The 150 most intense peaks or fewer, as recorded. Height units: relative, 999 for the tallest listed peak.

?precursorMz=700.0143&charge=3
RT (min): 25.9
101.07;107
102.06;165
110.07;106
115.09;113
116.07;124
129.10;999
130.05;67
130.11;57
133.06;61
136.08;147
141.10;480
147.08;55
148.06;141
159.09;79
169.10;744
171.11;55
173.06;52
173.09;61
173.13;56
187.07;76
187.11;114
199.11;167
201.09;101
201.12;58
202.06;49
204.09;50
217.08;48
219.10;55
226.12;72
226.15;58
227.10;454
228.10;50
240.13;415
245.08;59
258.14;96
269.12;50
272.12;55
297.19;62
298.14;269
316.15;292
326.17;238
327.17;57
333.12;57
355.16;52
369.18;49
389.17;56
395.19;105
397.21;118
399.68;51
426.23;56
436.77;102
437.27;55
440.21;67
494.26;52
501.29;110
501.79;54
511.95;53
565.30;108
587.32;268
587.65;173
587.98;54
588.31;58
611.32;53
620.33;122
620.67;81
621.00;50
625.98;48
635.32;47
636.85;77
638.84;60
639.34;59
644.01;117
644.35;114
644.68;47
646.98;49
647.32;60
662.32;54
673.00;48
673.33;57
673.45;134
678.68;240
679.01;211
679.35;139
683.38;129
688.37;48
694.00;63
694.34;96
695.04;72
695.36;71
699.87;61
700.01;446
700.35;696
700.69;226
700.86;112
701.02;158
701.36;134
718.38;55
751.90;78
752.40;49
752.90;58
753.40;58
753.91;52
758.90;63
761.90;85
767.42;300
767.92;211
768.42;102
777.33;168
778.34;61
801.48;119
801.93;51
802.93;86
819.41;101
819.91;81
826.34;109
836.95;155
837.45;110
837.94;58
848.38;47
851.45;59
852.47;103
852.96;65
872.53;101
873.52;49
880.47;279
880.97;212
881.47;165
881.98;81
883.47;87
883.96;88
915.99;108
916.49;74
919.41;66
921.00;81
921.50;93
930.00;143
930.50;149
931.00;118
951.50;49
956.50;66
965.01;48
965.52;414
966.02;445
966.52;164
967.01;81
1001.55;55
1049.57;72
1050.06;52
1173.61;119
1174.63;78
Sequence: M[Oxidation]GQKDSYVGDEAQSKRGIL [90%]
Mods: oxidation on M1 | Formula: C87H144N26O32S | Calculated mass: 2097.0161 Da | Precursor mass error: +2.4 ppm | Intensity explained: 24% | Bonds covered: 9 of 18 | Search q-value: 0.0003 | Stretches of unproven order: M1-Q3, G9-D10, A12-Q13, S14-L19
Assigned peaks: 673.45: y(6), 872.53: y(8), 436.77: y(8)++, 1001.55: y(9), 501.29: y(9)++, 1173.61: y(11), 587.32: y(11)++, 636.85: y(12)++, 718.38: y(13)++, 761.90: y(14)++, 819.41: y(15)++, 883.47: y(16)++, 333.12: b(3), 826.34: b(7), 269.12: b(3)-CH4SO, 678.68: prec-CH4SO+++, 694.00: prec-H2O+++, 694.34: prec-NH3+++, 700.01: prec+++, 101.07: Q immonium, 102.06: E immonium, 136.08: Y immonium, 437.27: y(8)++ M+1, 501.79: y(9)++ M+1, 679.01: prec-CH4SO+++ M+1, 679.35: prec-CH4SO+++ M+2, 700.35: prec+++ M+1, 700.69: prec+++ M+2, 701.02: prec+++ M+3, 819.91: y(15)++ M+1

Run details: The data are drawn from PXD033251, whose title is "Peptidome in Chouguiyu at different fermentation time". The sample was sourced from Siniperca chuatsi. The study profiles the peptidome of Chouguiyu, a traditional fermented mandarin fish, after 0, 4 and 8 days of fermentation, with three samples per time point. It aims to identify ACE inhibitory peptides, their precursor proteins, and the microbes whose proteases may form them. Recorded for this sample: material: fermented fish (Chouguiyu); treatment: spontaneous fermentation; time: 8 days fermentation; extract: peptide extract (0.01 M HCl, ethanol deproteinised). Digestion: none; peptides measured without protease treatment. Instrument: Q Exactive HF (fragmentation by HCD).